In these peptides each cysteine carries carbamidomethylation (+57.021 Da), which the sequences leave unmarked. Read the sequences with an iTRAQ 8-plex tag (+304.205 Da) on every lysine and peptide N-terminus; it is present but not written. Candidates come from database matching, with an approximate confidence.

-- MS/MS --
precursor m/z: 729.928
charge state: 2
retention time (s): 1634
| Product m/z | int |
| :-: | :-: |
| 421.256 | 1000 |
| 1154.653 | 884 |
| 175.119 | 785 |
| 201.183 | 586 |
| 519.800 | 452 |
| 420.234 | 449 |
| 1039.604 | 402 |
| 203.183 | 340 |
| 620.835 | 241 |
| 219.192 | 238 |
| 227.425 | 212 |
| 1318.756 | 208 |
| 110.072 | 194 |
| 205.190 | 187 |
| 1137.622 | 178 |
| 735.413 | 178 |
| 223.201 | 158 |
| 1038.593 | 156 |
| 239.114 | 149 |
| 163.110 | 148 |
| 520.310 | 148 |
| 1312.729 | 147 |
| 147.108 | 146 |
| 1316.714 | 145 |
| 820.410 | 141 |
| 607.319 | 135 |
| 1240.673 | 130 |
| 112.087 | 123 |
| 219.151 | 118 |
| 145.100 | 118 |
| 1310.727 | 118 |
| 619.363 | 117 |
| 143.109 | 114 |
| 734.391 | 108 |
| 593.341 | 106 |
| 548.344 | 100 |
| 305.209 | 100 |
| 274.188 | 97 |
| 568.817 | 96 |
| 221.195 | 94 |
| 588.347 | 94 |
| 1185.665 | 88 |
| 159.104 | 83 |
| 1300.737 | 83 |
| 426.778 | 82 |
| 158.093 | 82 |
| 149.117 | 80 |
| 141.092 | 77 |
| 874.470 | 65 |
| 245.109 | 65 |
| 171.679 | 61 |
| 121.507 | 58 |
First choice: DKADFVR
Reliability: fairly high, 90%
Alternative assignments: none in contention
Mods: only the fixed ones
Chemical formula: C51[13C]14H107N17[15N]2O18
Monoisotopic mass: 1457.8452 Da
Matched intensity: 39%
Fragment assignments: 175.119: y1, 274.188: y2, 421.256: y3, 607.319: y5, 1039.604: y6, 520.310: y6++, 420.234: b1, 1038.593: b4, 519.800: b4++, 1185.665: b5, 593.341: b5++, 158.093: y1-NH3, 112.087: imm(R-NH3), 305.209: intact tag

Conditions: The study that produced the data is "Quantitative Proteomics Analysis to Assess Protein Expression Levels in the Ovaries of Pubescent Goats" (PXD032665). The analysed material came from Capra hircus. Recorded for this sample: strain: Anhui white goat; material: ovary; itraq mix: prepubertal and pubertal ovaries. The enzyme used for digestion was trypsin. Spectra were acquired on Q Exactive HF.